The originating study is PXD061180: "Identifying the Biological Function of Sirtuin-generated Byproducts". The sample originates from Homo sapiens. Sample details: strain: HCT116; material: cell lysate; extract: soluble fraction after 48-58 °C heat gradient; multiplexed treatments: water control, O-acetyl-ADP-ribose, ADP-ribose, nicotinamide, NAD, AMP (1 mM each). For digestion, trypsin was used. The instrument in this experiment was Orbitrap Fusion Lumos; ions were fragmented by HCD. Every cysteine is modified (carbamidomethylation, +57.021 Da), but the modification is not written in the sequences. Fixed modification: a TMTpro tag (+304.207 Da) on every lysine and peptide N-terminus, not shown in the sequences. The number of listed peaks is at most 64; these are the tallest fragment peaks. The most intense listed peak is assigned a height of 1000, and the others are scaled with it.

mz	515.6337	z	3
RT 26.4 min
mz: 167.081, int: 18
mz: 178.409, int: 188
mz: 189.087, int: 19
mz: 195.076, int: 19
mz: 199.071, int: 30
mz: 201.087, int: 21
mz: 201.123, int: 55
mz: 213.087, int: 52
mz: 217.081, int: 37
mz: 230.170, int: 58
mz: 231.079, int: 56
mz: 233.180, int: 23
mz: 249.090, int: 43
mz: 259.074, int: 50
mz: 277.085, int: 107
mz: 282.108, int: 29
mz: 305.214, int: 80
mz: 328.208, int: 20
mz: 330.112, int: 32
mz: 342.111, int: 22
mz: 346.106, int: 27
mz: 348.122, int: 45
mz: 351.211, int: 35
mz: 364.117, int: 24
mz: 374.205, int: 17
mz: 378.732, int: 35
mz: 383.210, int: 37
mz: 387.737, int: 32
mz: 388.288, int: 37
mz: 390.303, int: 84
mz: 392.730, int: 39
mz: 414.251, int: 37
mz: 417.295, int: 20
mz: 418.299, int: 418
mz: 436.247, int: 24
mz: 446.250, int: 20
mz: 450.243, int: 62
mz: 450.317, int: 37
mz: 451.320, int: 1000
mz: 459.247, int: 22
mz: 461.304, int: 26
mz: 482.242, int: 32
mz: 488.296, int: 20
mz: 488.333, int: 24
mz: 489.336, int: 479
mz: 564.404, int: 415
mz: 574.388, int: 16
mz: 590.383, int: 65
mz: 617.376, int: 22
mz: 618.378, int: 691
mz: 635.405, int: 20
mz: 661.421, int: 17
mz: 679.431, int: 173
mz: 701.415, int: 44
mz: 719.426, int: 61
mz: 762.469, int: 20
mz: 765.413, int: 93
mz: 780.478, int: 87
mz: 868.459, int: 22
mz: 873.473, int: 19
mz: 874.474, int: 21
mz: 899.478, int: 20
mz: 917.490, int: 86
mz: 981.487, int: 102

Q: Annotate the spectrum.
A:
* 451.32 = y1 +K
* 564.40 = y2 +I
* 679.43 = y3 +D
* 780.48 = y4 +T
* 418.30 = b1 +I
* 489.34 = b2 +A
* 618.38 = b3 +E
* 765.41 = b4 +M(+15.99)
* 981.49 = b6 +TD
* 661.42 = y3-H2O
* 762.47 = y4-H2O
* 701.42 = b4-CH4SO
* 917.49 = b6-CH4SO
* 390.30 = a1
* 590.38 = a3
* 189.09 = internal TD-CO
* 199.07 = internal TD-H2O
* 201.09 = internal AE
* 217.08 = internal TD
* 231.08 = internal M(+15.99)T-H2O
* 249.09 = internal M(+15.99)T
* 259.07 = internal EM(+15.99)-H2O
* 277.09 = internal EM(+15.99)
* 330.11 = internal AEM(+15.99)-H2O
* 346.11 = internal M(+15.99)TD-H2O
* 348.12 = internal AEM(+15.99)
* 364.12 = internal M(+15.99)TD
* 305.21 = whole tag

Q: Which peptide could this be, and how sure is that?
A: IAEM(+15.99)TDIK
Conf.: very high
Could also be: none

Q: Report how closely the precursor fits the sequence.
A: The mass error is +1.0 ppm, as the calculated m/z is 515.6332.

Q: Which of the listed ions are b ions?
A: b1, b2, b3, b4 and b6.

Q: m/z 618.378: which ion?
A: The identity of the m/z 618.378 peak is b3: the first 3 residues (IAE), charge 1+.

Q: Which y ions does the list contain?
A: y1, y2, y3 and y4.